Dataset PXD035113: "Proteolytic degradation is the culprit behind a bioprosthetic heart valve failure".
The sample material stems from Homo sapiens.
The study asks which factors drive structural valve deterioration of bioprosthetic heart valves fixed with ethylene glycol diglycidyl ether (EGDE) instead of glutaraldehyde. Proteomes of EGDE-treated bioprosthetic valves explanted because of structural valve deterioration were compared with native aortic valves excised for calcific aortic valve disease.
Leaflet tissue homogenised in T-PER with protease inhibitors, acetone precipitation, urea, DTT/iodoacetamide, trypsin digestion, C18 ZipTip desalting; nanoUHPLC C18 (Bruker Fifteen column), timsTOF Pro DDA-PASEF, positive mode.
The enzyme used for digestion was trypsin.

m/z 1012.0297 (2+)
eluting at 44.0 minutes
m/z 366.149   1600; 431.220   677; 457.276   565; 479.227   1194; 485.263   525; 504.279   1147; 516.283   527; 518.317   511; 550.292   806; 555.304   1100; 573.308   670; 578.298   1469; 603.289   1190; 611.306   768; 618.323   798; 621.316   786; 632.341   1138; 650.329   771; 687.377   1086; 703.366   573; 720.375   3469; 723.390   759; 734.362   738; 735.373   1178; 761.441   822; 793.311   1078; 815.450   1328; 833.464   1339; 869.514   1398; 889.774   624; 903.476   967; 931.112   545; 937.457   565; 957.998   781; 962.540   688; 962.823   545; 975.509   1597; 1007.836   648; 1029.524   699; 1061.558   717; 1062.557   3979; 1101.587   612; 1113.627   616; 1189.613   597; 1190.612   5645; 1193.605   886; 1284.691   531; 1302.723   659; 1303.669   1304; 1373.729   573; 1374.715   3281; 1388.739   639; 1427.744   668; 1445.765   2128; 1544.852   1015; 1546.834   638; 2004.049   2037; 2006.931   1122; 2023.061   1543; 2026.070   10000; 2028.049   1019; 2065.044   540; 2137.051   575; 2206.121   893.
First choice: FSMLVAAIQSAGLTETLN(+0.98)R (90%)
Mods: deamidation on N18
Calculated mass: 2022.0456 Da
Error: -0.4 ppm
Bond coverage: 10 of 18
Protein's organism: Homo sapiens
Precursor neutral mass: 2022.045 Da
Stretches of unproven order: F1-M3, A11-L13, T14-E15, T16-R19
Labelled peaks: b3 = 366.149 | b4 = 479.227 | y4 = 504.279 | b5 = 578.298 | b7 = 720.375 | y14^2+ = 723.390 | y6 = 734.362 | b8-18 = 815.450 | b8 = 833.464 | y9 = 975.509 | y10 = 1062.557 | b11-18 = 1101.587 | y11 = 1190.612 | y12 = 1303.669 | b14-17 = 1373.729 | y13 = 1374.715 | y14-18 = 1427.744 | y14 = 1445.765 | y15 = 1544.852 | precursor = 2023.061